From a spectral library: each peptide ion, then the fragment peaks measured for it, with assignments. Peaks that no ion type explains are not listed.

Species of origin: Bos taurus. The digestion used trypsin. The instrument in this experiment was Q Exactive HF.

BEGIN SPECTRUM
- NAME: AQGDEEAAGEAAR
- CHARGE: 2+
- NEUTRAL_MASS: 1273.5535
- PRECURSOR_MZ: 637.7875
MZ	Int.	Annotation
175.121	0.156	y1
183.077	0.536	b2-17
200.104	0.778	b2
503.261	0.349	y5
574.298	0.358	y6
629.275	0.107	p-17^2
645.336	0.382	y7
774.376	0.204	y8
903.433	0.146	y9
1075.469	1.000	y11
END SPECTRUM
Chance of being right: 90%

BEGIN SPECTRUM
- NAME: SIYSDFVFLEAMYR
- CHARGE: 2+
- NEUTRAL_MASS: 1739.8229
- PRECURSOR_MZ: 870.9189
MZ	Int.	Annotation
120.081	0.391	imm. F
136.076	0.860	imm. Y
173.128	0.765	a2
175.119	0.219	y1
201.123	0.400	b2
348.117	0.109	int. YSD-18
364.188	0.096	b3
366.129	0.227	int. YSD
469.223	0.151	y3
540.259	0.286	y4
548.239	0.074	b5-18
669.303	0.297	y5
782.386	0.301	y6
929.451	1.000	y7
1028.521	0.532	y8
1175.595	0.303	y9
1290.615	0.199	y10
1377.647	0.364	y11
1540.715	0.287	y12
END SPECTRUM
Chance of being right: 99%

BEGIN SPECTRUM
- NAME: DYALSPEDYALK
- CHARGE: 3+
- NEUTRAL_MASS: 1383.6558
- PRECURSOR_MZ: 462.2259
MZ	Int.	Annotation
102.055	0.862	imm. E
129.103	0.896	y1-18
130.087	0.609	y1-17
136.076	0.719	imm. Y
147.113	0.843	y1
251.103	1.000	a2
279.097	0.636	b2
350.135	0.771	b3
418.212	0.342	y7^2
494.298	0.275	y4
609.318	0.377	y5
720.362	0.173	y6-18
835.411	0.209	y7
END SPECTRUM
Chance of being right: 99%